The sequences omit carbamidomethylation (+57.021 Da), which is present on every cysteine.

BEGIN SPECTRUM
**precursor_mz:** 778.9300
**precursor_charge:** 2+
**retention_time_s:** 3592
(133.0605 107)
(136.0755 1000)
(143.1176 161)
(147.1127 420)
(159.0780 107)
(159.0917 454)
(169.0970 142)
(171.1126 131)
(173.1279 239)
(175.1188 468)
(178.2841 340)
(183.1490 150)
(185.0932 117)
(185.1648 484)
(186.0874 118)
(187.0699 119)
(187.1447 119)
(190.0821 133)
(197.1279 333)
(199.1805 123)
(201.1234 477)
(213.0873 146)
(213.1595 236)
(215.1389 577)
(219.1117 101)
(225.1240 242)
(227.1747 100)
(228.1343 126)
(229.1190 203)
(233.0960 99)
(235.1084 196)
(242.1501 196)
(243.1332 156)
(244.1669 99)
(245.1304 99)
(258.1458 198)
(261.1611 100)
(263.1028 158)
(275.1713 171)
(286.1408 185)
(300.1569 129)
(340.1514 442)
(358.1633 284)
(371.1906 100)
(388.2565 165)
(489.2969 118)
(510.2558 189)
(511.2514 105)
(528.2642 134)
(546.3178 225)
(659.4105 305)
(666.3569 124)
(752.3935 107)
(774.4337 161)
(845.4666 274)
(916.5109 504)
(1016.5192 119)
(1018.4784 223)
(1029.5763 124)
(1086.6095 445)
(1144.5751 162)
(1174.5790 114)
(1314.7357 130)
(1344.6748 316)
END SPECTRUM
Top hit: EIDIGLAADLGTLQK [0.99]
PTMs: none | Chemical formula: C68H117N17O24 | Calculated mass: 1555.8457 Da | Matched intensity: 42% | Cleavages seen: 13 of 14 | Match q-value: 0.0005
Ion assignments: 147.1127 [y1], 215.1389 [a2], 225.1240 [b2-H2O], 242.1501 [internal GLA], 243.1332 [b2], 258.1458 [y2-NH3], 275.1713 [y2], 286.1408 [internal DIG], 300.1569 [internal ADL], 340.1514 [b3-H2O], 358.1633 [b3], 371.1906 [internal LAAD], 388.2565 [y3], 489.2969 [y4], 510.2558 [b5-H2O], 528.2642 [b5], 546.3178 [y5], 659.4105 [y6], 774.4337 [y7], 845.4666 [y8], 916.5109 [y9], 1029.5763 [y10], 1086.6095 [y11], 1314.7357 [y13]

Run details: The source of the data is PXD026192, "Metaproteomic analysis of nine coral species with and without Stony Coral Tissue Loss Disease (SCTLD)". Conditions of this sample: organism: Meandrina meandrites; material: coral nubbin (tissue with skeleton). Proteolysis was carried out with trypsin. Instrument: Orbitrap Fusion Lumos.